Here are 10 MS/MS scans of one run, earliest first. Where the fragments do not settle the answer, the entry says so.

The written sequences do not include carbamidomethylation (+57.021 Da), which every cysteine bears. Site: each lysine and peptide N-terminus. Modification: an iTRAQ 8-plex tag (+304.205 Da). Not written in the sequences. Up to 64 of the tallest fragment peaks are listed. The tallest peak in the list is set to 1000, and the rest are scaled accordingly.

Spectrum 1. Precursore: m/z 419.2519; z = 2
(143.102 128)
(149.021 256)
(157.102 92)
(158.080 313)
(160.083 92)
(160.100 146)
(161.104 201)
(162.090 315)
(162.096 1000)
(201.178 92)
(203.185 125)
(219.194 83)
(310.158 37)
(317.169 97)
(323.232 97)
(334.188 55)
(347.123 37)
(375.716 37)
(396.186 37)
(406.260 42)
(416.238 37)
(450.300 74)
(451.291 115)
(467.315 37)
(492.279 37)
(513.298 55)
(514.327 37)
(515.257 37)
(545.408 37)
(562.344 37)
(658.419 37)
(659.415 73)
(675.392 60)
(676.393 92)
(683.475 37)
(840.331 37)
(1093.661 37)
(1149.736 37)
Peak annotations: none made
Assignment: unassigned

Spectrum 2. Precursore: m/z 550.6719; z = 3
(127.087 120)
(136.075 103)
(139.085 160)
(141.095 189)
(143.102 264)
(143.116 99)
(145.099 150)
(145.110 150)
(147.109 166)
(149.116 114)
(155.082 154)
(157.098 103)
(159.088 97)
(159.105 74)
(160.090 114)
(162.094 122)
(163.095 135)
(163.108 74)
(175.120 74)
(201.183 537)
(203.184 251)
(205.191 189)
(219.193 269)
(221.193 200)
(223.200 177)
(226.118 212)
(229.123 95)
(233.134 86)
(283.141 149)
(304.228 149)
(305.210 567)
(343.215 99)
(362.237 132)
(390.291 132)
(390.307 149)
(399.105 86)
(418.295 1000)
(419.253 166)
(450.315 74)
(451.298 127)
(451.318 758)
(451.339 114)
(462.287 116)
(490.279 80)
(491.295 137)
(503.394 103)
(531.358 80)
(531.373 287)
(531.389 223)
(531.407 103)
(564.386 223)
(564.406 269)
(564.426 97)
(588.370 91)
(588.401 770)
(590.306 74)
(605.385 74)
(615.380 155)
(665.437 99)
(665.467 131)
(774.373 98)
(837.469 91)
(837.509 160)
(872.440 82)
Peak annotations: none made
Assignment: no peptide assigned

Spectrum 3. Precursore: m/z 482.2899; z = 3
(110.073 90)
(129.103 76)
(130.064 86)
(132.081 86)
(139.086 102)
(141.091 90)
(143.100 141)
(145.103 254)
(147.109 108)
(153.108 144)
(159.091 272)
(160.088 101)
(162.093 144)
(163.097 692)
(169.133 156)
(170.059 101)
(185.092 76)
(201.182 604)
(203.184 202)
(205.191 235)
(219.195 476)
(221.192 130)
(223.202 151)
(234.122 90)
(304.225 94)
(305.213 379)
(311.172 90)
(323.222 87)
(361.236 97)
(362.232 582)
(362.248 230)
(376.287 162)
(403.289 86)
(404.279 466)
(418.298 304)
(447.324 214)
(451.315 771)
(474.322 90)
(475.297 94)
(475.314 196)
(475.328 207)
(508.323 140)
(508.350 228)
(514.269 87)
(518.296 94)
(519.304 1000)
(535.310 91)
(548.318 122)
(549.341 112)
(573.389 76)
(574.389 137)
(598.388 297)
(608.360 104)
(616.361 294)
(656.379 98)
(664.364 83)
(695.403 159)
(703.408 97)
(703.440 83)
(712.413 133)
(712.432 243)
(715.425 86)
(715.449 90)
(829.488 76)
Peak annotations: y1+ +K = 451.315 | y2+ +G = 508.350 | b1+ +G = 362.232 | b2+ +I = 475.314 | b3+ +V = 574.389 | b4+ +E = 703.440 | a2+ = 447.324 | intact tag = 305.213
Assignment: GIVEFSGK
Estimated confidence: 40%
Alternatives: GVFDASLK (prob. 10%)

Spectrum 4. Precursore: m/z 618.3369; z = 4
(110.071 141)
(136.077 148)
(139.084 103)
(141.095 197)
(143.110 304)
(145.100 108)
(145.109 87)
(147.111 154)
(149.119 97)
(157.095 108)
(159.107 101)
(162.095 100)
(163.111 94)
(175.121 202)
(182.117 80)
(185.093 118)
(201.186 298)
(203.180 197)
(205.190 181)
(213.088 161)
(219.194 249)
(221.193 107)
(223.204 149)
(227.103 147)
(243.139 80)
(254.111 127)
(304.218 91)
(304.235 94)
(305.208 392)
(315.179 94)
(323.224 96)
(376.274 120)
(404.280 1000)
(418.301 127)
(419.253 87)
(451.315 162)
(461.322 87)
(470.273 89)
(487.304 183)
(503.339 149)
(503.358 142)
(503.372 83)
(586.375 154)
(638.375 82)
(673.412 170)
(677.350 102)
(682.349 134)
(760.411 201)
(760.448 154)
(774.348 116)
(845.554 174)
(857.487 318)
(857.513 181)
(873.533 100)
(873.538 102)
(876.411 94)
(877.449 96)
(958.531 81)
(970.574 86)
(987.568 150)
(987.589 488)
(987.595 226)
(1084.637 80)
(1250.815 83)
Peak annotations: y1+ +R = 175.121 | y4+ +LQA = 487.304 | y5+ +V = 586.375 | y6+ +S = 673.412 | y8+ +PS = 857.487 | y9+ +T = 958.531 | b1+ +R = 461.322 | b4+ +LEG = 760.448 | b5+ +L = 873.538 | b6+ +N = 987.589 | b7+ +P = 1084.637 | y4-NH3+ = 470.273 | b6-NH3+ = 970.574 | a5+ = 845.554
Assignment: RLEGLNPESPDTPSSVLQAR
Estimated confidence: 98%
Error: +2.2 ppm

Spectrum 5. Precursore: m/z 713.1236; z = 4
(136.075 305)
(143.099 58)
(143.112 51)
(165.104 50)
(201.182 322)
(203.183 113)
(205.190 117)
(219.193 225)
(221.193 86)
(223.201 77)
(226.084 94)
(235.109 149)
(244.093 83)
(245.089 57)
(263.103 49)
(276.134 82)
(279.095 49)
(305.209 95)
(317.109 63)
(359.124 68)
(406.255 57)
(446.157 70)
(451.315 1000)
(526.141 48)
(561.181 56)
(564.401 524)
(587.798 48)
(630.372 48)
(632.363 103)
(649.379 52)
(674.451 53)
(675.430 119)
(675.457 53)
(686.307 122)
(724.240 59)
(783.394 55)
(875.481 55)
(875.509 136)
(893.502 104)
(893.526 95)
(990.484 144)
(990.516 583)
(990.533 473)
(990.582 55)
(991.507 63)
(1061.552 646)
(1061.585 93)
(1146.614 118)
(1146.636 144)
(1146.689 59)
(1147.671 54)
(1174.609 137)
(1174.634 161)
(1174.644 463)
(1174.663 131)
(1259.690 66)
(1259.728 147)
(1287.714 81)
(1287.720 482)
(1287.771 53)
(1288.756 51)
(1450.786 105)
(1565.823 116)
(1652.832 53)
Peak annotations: none made
Assignment: unidentified

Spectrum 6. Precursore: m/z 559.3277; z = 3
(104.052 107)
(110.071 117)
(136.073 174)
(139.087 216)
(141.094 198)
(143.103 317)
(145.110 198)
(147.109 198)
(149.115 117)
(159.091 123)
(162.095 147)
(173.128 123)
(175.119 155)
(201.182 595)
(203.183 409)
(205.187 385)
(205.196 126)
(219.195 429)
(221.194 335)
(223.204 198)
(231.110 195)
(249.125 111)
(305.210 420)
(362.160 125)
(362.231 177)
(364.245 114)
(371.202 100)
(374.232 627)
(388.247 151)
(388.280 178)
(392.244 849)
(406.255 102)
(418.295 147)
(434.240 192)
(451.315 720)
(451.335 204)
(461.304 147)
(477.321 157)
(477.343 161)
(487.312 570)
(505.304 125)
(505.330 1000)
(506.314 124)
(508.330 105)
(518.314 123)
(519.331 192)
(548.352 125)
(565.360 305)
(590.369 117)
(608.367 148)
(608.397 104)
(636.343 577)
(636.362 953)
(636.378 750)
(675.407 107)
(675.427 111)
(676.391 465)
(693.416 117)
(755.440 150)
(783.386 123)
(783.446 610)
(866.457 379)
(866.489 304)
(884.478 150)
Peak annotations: y1+ +K = 451.315 | y2+ +N = 565.360 | y3+ +Q = 693.416 | b1+ +S = 392.244 | b2+ +I = 505.330 | b3+ +M = 636.362 | b4+ +F = 783.446 | b5+ +T = 884.478 | y3-H2O+ = 675.407 | y3-NH3+ = 676.391 | b2-H2O+ = 487.312 | b5-H2O+ = 866.489 | a1+ = 364.245 | a2+ = 477.343 | a3+ = 608.367 | a4+ = 755.440 | imm M = 104.052 | intact tag = 305.210
Assignment: SIMFTVQNK
Estimated confidence: 98%
Error: +1.5 ppm

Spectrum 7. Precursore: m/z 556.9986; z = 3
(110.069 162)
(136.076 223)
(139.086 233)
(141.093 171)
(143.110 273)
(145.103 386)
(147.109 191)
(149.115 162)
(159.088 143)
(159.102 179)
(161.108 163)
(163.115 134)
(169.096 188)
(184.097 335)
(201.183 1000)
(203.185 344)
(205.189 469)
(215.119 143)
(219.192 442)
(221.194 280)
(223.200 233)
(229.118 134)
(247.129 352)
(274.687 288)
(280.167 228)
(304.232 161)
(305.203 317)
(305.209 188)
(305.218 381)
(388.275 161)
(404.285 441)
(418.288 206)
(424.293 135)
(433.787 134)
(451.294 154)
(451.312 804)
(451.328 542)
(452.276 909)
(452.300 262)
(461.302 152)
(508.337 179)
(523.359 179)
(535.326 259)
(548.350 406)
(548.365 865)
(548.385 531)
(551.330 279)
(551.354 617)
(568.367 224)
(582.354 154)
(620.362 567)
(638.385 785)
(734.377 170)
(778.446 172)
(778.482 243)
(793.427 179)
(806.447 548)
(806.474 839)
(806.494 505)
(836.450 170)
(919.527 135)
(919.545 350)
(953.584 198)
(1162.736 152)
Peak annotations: y1+ +K = 451.312 | y2+ +P = 548.365 | y2++ = 274.687 | b1+ +F = 452.276 | b2+ +V = 551.354 | b3+ +S = 638.385 | b5+ +PA = 806.474 | b6+ +I = 919.545 | b3-H2O+ = 620.362 | a1+ = 424.293 | a2+ = 523.359 | prec-NH3+++ = 551.330 | intact tag = 305.209
Assignment: FVSPAIMAPK
Estimated confidence: 85%
Error: -9.2 ppm

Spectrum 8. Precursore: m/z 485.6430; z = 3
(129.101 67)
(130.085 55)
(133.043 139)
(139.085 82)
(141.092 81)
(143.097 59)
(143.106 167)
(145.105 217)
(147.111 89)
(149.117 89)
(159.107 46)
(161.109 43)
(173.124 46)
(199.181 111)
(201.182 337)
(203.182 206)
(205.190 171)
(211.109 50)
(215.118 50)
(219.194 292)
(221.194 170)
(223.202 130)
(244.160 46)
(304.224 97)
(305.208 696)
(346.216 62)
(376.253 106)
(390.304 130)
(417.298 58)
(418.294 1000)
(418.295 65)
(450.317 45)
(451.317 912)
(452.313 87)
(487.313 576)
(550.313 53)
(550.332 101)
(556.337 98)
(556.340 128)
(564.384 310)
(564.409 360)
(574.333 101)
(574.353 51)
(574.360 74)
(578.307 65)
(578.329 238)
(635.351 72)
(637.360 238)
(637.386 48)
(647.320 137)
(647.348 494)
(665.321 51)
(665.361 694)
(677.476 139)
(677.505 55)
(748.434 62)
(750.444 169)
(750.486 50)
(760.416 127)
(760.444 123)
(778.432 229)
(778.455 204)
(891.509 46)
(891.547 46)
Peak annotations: y1+ +K = 451.317 | y2+ +L = 564.409 | y3+ +L = 677.476 | b1+ +I = 418.295 | b2+ +C = 578.329 | b3+ +S = 665.361 | b4+ +L = 778.455 | b3-H2O+ = 647.348 | b4-H2O+ = 760.444 | a1+ = 390.304 | a2+ = 550.332 | a3+ = 637.360 | imm C(cam) = 133.043
Assignment: ICSLLLK
Estimated confidence: 85%
Error: -5.5 ppm

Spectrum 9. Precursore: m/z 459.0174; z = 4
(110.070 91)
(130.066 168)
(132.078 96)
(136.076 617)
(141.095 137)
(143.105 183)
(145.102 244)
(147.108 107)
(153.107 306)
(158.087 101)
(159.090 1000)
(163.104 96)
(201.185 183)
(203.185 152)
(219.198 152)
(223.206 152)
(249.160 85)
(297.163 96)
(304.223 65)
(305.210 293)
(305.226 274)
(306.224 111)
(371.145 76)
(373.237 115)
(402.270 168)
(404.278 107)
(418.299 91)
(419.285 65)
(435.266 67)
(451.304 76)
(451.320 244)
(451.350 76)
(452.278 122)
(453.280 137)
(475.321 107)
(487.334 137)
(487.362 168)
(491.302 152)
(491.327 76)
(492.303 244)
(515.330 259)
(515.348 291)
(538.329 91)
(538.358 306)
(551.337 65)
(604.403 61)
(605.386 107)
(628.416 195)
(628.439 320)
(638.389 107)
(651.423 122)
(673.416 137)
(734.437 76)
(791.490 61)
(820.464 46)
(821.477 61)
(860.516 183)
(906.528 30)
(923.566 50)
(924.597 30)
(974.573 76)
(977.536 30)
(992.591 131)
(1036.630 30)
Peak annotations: none made
Assignment: unidentified

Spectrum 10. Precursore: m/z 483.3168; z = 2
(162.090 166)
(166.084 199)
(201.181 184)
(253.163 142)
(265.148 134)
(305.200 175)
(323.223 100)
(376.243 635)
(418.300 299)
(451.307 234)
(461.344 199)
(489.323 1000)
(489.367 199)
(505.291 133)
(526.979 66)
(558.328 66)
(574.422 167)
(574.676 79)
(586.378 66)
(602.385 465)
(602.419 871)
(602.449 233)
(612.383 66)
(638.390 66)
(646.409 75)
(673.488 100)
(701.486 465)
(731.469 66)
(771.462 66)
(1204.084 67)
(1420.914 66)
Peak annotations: none made
Assignment: unidentified

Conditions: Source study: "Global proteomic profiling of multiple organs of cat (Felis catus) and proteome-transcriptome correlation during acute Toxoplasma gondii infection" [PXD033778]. The sample was taken from Felis catus. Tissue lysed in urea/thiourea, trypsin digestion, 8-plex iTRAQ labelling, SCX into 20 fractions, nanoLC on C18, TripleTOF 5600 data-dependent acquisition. Sample details: time: 7 days post-infection. Digestion enzyme: trypsin. The instrument was TripleTOF 5600.